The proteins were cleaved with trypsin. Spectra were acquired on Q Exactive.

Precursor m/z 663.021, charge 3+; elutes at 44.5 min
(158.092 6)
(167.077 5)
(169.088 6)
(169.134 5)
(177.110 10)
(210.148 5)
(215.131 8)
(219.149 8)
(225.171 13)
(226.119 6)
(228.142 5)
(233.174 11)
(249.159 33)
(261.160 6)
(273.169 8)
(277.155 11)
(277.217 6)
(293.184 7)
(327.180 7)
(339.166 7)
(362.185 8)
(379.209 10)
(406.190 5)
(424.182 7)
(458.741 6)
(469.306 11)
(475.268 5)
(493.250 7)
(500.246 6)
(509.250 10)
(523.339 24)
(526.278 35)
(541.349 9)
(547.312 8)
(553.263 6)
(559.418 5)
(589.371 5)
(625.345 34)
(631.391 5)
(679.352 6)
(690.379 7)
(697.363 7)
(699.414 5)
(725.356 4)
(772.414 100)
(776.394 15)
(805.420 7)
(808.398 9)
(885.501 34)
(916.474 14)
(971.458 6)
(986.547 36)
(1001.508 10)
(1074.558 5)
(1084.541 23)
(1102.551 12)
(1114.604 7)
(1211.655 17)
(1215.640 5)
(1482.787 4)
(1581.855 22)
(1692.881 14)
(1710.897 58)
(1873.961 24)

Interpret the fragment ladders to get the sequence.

At charge 3+, a precursor m/z of 663.021 gives a neutral mass of 1986.041 Da.

With water plus a proton (19.018) as the starting point, the y ladder from the C-terminus reads:
y? 379.209: +360.191 = a gap that this step does not resolve
y? 526.278: +147.069 = F
y? 625.345: +99.067 = V
y? 772.414: +147.069 = F
y? 885.501: +113.087 = L/I
y? 986.547: +101.046 = T
y? 1114.604: +128.057 = Q
y? 1211.655: +97.051 = P
y? 1482.787: +271.132 = possibly D + R
y? 1581.855: +99.068 = V
y? 1710.897: +129.042 = E
y? 1873.961: +163.064 = Y
Beyond the last y ion, up to the whole peptide (MH+): 113.09 = L/I

b ladder as read from the N-terminus, with a proton (1.007) as the base:
b2 277.155: +276.148 = possibly L/I + Y
b? 776.394: +499.239 = a gap that this step does not resolve
b? 1001.508: +225.114 = possibly P + Q
b? 1102.551: +101.043 = T
b? 1215.640: +113.089 = L/I

Sequence with mass gaps: LYEV<gap 271.132>PQTLFVF<gap 360.191>. I and L are not distinguished.

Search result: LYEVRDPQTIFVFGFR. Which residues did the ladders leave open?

RD accounts for the 271.132 gap (calc. 271.128).
GFR accounts for the 360.191 gap (calc. 360.191).
Its calculated mass is 1986.036 Da, and the precursor gives 1986.041.

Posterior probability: 0.99
What each peak is: 379.21: y3+; 526.28: y4+; 625.35: y5+; 772.41: y6+; 885.50: y7+; 986.55: y8+; 1114.60: y9+; 1211.66: y10+; 1482.79: y12+; 1581.86: y13+; 1710.90: y14+; 1873.96: y15+; 277.16: b2+; 776.39: b6+; 1001.51: b8+; 1102.55: b9+; 1215.64: b10+; 158.09: y1-NH3+; 362.19: y3-NH3+; 509.25: y4-NH3+; 1692.88: y14-H2O+; 1084.54: b9-H2O+; 249.16: a2+; 1074.56: a9+; 226.12: int(PQ); 261.16: int(IF); 500.25: int(EVRD)